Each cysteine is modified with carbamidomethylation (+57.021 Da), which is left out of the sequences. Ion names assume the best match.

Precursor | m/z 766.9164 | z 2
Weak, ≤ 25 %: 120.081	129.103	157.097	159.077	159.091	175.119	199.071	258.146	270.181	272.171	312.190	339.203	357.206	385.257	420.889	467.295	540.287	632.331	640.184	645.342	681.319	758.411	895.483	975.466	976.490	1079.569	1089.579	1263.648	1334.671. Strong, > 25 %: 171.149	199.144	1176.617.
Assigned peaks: y1 (175.119); y2 (272.171); y3 (385.257); y5 (645.342); y6 (758.411); y7 (895.483); y9 (1079.569); y9++ (540.287); y10 (1176.617); y11 (1263.648); y11++ (632.331); y12 (1334.671); b2 (199.144); b3 (270.181); b4 (357.206); b4-H2O (339.203); a2 (171.149); internal AS (159.077); internal VAS (258.146)
Candidates:
* VVASPPSHLMELPR: near certain
Matched intensity: 86%
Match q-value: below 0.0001
Species: Nitrososphaera viennensis

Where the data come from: Biological source: Nitrososphaera viennensis EN76. Experimental condition: strain: EN76; material: cells; treatment: copper limitation (TETA chelator); time: 13 days; extract: TRIzol protein extract. The protease used was trypsin. Spectrometer: Q Exactive Plus. Charge deconvolution was applied to those fragments whose charge was readable.